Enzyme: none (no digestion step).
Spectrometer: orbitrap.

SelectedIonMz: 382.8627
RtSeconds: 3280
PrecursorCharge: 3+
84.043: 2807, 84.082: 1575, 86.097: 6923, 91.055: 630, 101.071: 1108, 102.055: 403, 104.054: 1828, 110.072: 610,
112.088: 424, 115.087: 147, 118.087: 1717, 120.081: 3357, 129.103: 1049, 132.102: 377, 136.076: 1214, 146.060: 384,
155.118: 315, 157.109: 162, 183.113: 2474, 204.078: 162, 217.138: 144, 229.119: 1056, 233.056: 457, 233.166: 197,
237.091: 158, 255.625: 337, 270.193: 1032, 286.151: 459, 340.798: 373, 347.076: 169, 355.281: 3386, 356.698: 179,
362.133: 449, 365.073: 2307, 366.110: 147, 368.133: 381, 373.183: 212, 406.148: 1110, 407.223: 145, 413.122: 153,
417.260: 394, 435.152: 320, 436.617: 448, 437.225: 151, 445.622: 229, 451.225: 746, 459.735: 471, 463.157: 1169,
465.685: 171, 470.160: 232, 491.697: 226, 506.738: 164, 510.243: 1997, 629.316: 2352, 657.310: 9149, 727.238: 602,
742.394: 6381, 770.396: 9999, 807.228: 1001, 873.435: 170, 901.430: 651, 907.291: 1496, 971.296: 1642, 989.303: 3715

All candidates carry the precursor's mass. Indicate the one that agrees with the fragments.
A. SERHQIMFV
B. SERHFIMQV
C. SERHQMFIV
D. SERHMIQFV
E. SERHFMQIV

(B)

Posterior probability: 99%
Assignments: L/I immonium = 86.097, Q immonium = 101.071, E immonium = 102.055, M immonium = 104.054, H immonium = 110.072, R-NH3 immonium = 112.088, y1 = 118.087, F immonium = 120.081, y2-NH3 = 229.119, b4^2 = 255.625, internal ER = 286.151, b3 = 373.183, b7^2 = 451.225, b8-NH3^2 = 506.738, b4 = 510.243, a5 = 629.316, b5 = 657.310, b6 = 770.396, b7 = 901.430